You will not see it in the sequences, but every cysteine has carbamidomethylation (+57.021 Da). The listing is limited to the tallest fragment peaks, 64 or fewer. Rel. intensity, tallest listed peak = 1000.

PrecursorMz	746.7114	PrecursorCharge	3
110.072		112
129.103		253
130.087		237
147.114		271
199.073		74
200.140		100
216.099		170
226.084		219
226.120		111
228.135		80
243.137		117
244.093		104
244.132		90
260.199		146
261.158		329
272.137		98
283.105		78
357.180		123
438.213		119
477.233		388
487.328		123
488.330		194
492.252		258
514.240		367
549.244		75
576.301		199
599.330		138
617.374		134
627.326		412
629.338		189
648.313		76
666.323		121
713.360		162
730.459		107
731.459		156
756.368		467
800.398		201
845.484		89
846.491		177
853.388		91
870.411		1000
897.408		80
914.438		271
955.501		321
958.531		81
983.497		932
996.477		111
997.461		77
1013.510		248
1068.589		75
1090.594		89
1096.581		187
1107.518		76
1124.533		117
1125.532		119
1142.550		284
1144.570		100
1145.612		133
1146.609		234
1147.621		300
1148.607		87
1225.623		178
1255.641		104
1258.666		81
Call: RDQNLENLIEVNSHVSENK (prob. 99%)
PTMs: none
Elemental formula: C92H152N30O35
Calculated monoisotopic mass: 2237.1036 Da
Matched intensity: 73%
Cleavages seen: 15 of 18
Residues the ladder does not order: R1-D2, Q3-N4, S16-E17
Peaks accounted for: imm. H at 110.072 | y(1)-H2O at 129.103 | y(1)-NH3 at 130.087 | y(1) at 147.114 | int. NL-CO at 200.140 | int. DQ-CO at 216.099 | int. NL at 228.135 | int. LE at 243.137 | int. DQ at 244.093 | y(2)-NH3 at 244.132 | y(2) at 261.158 | b(2) at 272.137 | int. NLE at 357.180 | int. VNSH at 438.213 | y(4) at 477.233 | b(8) 2+ at 492.252 | b(4) at 514.240 | y(5) at 576.301 | a(5) at 599.330 | b(5) at 627.326 | y(6) at 713.360 | b(6) at 756.368 | y(7) at 800.398 | b(7)-NH3 at 853.388 | b(7) at 870.411 | y(8)-NH3 at 897.408 | y(8) at 914.438 | a(8) at 955.501 | b(8) at 983.497 | y(9)-NH3 at 996.477 | y(9) at 1013.510 | a(9) at 1068.589 | b(9) at 1096.581 | y(10)-H2O at 1124.533 | y(10)-NH3 at 1125.532 | y(10) at 1142.550 | b(10) at 1225.623 | y(11) at 1255.641

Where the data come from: In terms of species, the sample is from Homo sapiens. The peptide ions were fragmented by HCD.